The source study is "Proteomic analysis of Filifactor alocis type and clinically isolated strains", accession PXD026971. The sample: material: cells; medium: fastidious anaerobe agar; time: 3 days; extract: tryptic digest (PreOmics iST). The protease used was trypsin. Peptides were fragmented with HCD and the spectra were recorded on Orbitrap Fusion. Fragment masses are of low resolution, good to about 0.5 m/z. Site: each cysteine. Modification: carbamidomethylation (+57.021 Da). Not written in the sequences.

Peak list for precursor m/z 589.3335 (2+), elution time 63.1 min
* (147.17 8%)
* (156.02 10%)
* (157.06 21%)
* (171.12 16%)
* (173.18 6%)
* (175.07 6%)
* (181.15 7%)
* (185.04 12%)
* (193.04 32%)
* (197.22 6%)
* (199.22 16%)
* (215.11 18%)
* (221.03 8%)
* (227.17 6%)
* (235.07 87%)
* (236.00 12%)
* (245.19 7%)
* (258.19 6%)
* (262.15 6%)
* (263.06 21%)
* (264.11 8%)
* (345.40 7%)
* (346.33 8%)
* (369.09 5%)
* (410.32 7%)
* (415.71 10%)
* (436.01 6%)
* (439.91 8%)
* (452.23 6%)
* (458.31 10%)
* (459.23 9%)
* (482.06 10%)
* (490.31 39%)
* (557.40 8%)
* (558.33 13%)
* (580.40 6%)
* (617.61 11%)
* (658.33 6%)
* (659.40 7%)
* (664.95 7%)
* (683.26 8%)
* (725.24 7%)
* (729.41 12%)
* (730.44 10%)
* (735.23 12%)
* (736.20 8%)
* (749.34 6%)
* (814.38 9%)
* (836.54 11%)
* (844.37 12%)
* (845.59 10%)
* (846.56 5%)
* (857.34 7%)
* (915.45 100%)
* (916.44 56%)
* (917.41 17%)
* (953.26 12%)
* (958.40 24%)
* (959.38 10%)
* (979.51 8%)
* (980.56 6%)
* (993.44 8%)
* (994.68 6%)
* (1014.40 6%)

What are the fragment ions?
{"175.07": "y1+ +R", "557.40": "y5+", "658.33": "y6+ +T", "729.41": "y7+ +A", "844.37": "y8+ +D", "915.45": "y9+ +A", "1014.40": "y10+ +V", "263.06": "b2+ +YV", "157.06": "y1-H2O+", "245.19": "b2-H2O+", "235.07": "a2+", "458.31": "y4+ or y9++", "580.40": "p-H2O++", "916.44": "y9+ 13C"}

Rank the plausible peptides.
YVADATVIGIR, 0.99

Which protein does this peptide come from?
Efflux ABC transporter, permease protein (HMPREF0389_01453, D6GTL5), residues 112 to 122.